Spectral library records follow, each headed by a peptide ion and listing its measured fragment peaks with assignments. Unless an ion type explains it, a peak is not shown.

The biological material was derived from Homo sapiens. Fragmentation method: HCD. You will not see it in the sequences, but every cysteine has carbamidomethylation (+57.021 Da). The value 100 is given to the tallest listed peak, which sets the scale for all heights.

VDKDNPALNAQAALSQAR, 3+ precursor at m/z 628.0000
m=1029.543 h=18 "y10",
m=967.480 h=11 "b9",
m=915.494 h=18 "y9",
m=853.440 h=24 "b8",
m=844.464 h=49 "y8",
m=827.436 h=6 "y8-NH3",
m=740.354 h=25 "b7",
m=716.405 h=100 "y7",
m=655.862 h=13 "y13^2",
m=654.832 h=10 "b13^2",
m=645.368 h=85 "y6",
m=622.327 h=18 "parent-NH3^3",
m=619.313 h=29 "b12^2",
m=610.802 h=11 "b12-NH3^2",
m=583.794 h=18 "b11^2",
m=574.331 h=55 "y5",
m=572.266 h=22 "b5",
m=519.765 h=36 "b10^2",
m=511.251 h=9 "b10-NH3^2",
m=484.246 h=21 "b9^2",
m=475.734 h=6 "b9-NH3^2",
m=461.247 h=64 "y4",
m=427.226 h=10 "b8^2",
m=422.733 h=6 "y8^2",
m=413.730 h=13 "y8-H2O^2",
m=374.213 h=12 "y3",
m=370.682 h=12 "b7^2",
m=314.145 h=7 "internal-NAQ",
m=246.156 h=6 "y2",
m=228.134 h=5 "internal-LN",
m=200.103 h=7 "internal-AQ",
m=186.087 h=5 "internal-NA",
m=175.119 h=5 "y1",
m=169.097 h=16 "internal-PA",
m=141.102 h=16 "internal-PA-CO"
Match confidence: near certain

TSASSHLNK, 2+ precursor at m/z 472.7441
m=843.433 h=34 "y8",
m=756.401 h=77 "y7",
m=685.364 h=60 "y6",
m=598.332 h=22 "y5",
m=511.299 h=26 "y4",
m=425.215 h=22 "internal-SSHL",
m=422.220 h=18 "y8^2",
m=413.213 h=9 "y8-H2O^2",
m=383.169 h=30 "internal-ASSH",
m=378.705 h=12 "y7^2",
m=374.241 h=30 "y3",
m=365.191 h=10 "internal-HLN",
m=343.186 h=14 "y6^2",
m=338.184 h=11 "internal-SHL",
m=312.131 h=34 "internal-SSH",
m=261.156 h=42 "y2",
m=244.130 h=17 "y2-NH3",
m=242.114 h=25 "b3-H2O",
m=189.087 h=50 "b2",
m=171.077 h=55 "b2-H2O",
m=161.093 h=100 "a2",
m=147.113 h=73 "y1",
m=130.087 h=31 "y1-NH3",
m=129.103 h=88 "y1-H2O",
m=110.071 h=22 "imm H"
Match confidence: near certain